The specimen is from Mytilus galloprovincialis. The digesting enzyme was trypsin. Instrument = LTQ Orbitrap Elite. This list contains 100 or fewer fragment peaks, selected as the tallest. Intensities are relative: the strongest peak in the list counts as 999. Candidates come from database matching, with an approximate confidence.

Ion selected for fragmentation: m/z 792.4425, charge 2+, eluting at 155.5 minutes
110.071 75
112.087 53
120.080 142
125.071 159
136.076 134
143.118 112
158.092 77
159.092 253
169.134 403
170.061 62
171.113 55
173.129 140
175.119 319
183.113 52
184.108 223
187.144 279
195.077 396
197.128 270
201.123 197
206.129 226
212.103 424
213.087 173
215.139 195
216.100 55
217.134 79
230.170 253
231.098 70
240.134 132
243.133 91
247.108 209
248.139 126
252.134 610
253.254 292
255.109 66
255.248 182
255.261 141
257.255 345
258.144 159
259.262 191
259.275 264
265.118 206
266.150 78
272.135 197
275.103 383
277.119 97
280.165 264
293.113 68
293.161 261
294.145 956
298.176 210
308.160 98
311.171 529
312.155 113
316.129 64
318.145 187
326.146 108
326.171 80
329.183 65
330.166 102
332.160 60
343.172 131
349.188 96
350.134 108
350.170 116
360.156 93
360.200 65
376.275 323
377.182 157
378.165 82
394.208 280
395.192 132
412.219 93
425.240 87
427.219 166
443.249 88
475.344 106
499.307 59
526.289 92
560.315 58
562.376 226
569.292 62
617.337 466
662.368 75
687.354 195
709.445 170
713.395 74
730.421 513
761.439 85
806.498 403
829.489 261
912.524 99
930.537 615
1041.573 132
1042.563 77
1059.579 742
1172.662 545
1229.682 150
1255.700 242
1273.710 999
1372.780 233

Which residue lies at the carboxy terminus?
The residue is arginine (R).

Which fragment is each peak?
y1: 175.119
y3: 360.200
y5: 560.315
y6: 617.337
y7: 730.421
y8: 829.489
y9: 930.537
y10: 1059.579
y11: 1172.662
y12: 1273.710
y13: 1372.780
b2: 212.103
b3: 311.171
b4: 412.219
y1-17: 158.092
y2-17: 272.135
y3-17: 343.172
y7-17: 713.395
y9-18: 912.524
y10-18: 1041.573
y12-18: 1255.700
b2-17: 195.077
b3-18: 293.161
b3-17: 294.145
b4-18: 394.208
b4-17: 395.192
a2: 184.108
internal-LG-28: 143.118
internal-PV-28: 169.134
internal-LG: 171.113
internal-VT-28: 173.129
internal-VT-18: 183.113
internal-TI-28: 187.144
internal-PV: 197.128
internal-VT: 201.123
internal-ET-18: 213.087
internal-TI: 215.139
internal-ET: 231.098
internal-LGS-18: 240.134
internal-IE: 243.133
internal-LGS: 258.144
internal-PVT-18: 280.165
internal-PVT: 298.176
internal-ETV-18: 312.155
internal-GSIA: 329.183
internal-ETV: 330.166
internal-VTIE: 443.249
imm(R-17): 112.087

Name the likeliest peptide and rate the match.
NPVTIETVLGSIANR (confidence 99%)

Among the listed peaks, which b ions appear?
b2, b3 and b4.

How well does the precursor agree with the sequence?
By calculation the m/z is 792.4412, which means an error of +1.6 ppm.